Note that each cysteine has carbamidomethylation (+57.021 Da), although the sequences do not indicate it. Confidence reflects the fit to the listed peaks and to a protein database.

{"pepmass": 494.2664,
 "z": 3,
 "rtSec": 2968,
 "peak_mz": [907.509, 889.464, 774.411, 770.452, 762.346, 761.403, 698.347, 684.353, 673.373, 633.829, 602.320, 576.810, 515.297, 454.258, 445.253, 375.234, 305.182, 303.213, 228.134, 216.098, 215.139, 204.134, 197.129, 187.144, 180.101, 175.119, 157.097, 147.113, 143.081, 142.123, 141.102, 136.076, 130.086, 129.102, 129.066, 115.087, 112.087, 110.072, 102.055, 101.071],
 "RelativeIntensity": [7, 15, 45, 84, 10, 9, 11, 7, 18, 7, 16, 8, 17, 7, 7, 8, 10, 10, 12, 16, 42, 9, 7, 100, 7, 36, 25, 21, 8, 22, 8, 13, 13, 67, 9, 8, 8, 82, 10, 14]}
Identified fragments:
- Q immonium, 101.071
- H immonium, 110.072
- R-NH3 immonium, 112.087
- y1, 175.119
- a2, 187.144
- b2-H2O, 197.129
- b2, 215.139
- internal TN, 216.098
- internal QV, 228.134
- y3, 375.234
- y8-H2O 2+, 445.253
- y8 2+, 454.258
- y11 2+, 576.810
- y12 2+, 633.829
- y13 2+, 684.353
- y7, 770.452
- y8, 907.509
Plausible peptides:
- ITNTGSHPAQVISR [99%]
PTMs: none
Chemical formula: C62H105N21O21
Precursor error: -1.4 ppm
Intensity explained: 54%
From protein: Protein ApaG (apaG, Q7WEL1)
Organism: Bordetella bronchiseptica
Observed mass: 1479.777 Da
Residues whose order the peaks leave open: T4-S6, P8-V11, I12-S13

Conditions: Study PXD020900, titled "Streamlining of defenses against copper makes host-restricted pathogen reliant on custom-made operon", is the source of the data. The sample was obtained from Bordetella bronchiseptica. Recorded for this sample: material: cells; medium: Stainer-Scholte medium. Peptides were produced with trypsin as the protease. MS instrument: Q Exactive.